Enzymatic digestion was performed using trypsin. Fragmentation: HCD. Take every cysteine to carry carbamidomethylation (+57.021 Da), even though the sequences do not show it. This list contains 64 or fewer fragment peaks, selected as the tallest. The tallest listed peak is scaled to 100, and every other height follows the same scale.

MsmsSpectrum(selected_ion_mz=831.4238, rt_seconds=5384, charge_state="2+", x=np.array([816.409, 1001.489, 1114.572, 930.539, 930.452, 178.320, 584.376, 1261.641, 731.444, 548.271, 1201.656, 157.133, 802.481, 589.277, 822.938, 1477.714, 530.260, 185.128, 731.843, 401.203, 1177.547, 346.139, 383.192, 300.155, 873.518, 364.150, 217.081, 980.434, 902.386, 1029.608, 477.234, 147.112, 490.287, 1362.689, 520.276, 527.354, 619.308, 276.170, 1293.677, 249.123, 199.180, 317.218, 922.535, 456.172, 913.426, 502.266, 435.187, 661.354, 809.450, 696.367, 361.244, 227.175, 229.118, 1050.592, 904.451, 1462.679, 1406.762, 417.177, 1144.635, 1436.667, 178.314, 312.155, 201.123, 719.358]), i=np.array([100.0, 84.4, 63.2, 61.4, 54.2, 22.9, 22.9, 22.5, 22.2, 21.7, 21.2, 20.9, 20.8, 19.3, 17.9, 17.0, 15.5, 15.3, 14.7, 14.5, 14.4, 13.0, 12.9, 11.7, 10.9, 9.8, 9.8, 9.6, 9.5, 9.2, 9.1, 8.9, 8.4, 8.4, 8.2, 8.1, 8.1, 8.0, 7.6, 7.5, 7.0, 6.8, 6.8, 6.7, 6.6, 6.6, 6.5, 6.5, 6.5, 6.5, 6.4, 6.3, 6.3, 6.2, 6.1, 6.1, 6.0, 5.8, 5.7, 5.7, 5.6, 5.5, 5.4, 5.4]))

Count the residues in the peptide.
A total of 15 residues.

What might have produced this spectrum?
AIDTFLANPNDETLK
Est. probability: 0.99

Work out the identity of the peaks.
y1 147.112 | y3 361.244 | y4 490.287 | y6 719.358 | y7 816.409 | y8 930.452 | y9 1001.489 | y10 1114.572 | y11 1261.641 | y12 1362.689 | y13 1477.714 | b2 185.128 | b3 300.155 | b4 401.203 | b5 548.271 | b6 661.354 | y8-NH3 913.426 | b4-H2O 383.192 | b5-H2O 530.260 | a2 157.133 | a5 520.276 | internal ID-CO 201.123 | internal DT 217.081 | internal ID 229.118 | internal TF 249.123 | internal DTF-H2O 346.139 | internal DTF 364.150 | internal PNDE 456.172 | internal IDTF 477.234

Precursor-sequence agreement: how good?
A theoretical m/z of 831.4227 puts the error at +1.3 ppm.

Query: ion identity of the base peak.
m/z: 816.409 | Ion: y7 | Description: the last 7 residues (PNDETLK), charge 1+